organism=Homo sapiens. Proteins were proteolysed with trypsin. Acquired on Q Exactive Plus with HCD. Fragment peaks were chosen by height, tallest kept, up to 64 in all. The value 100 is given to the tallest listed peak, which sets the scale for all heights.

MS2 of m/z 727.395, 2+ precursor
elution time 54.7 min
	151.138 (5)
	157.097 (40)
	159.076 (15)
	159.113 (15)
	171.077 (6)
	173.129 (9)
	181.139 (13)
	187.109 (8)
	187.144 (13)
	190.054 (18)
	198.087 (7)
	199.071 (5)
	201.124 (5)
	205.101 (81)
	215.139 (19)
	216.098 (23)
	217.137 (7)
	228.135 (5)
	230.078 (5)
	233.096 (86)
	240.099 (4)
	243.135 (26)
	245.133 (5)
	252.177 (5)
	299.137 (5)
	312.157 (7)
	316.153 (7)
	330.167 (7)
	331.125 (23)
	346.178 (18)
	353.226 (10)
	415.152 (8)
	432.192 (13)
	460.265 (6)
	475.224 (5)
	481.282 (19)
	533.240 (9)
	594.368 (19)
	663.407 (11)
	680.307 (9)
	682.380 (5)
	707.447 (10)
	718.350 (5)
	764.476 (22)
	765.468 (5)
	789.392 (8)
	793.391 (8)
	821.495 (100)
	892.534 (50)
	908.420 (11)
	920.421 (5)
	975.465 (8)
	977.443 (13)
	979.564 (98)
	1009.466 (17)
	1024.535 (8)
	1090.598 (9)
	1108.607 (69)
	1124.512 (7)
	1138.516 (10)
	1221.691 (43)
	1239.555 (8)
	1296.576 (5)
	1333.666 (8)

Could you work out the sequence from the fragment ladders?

Neutral mass 1452.775 Da (precursor m/z 727.395, 2+).

y-ion series, C-terminus onward, starting at 19.018 (water plus a proton):
y1 181.139: +162.121 = R(+6.02)
y2 252.177: +71.038 = A
y3 353.226: +101.049 = T
y4 481.282: +128.056 = Q
y5 594.368: +113.086 = L/I
y6 707.447: +113.079 = L/I
y7 764.476: +57.029 = G
y8 821.495: +57.019 = G
y9 892.534: +71.039 = A
y10 979.564: +87.030 = S
y11 1108.607: +129.043 = E
y12 1221.691: +113.084 = L/I
What remains between the final y ion and the whole peptide (MH+)? 232.09 = possibly M + T

b series, N-terminal end first, starting from the mass of a proton (1.007):
b2 233.096: +232.089 = possibly M + T
b3 346.178: +113.082 = L/I
b4 475.224: +129.046 = E

Partial sequence: {232.089}LESAGGLLQTAR[+6.0201]. L stands for leucine or isoleucine, which have the same mass.

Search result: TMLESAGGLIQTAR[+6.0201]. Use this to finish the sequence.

- TM: calculated 232.088, observed 232.089
Calculated mass 1452.770 Da; observed 1452.775 Da.

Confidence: 0.99
Fragment matches: 821.495 (y8+), 979.564 (y10+), 233.096 (b2+), 205.101 (a2+), 1108.607 (y11+), 892.534 (y9+), 1221.691 (y12+), 243.135 (internal LE), 216.098 (internal SAG), 764.476 (y7+), 594.368 (y5+), 481.282 (y4+), 215.139 (internal LE-CO), 346.178 (b3+), 159.076 (internal SA), 181.139 (y1+), 353.226 (y3+), 707.447 (y6+), 1090.598 (y11-H2O+), 198.087 (internal SAG-H2O), 312.157 (internal LES-H2O), 330.167 (internal LES), 217.137 (internal ML-CO), 245.133 (internal ML), 475.224 (b4+), 228.135 (internal GGL), 252.177 (y2+)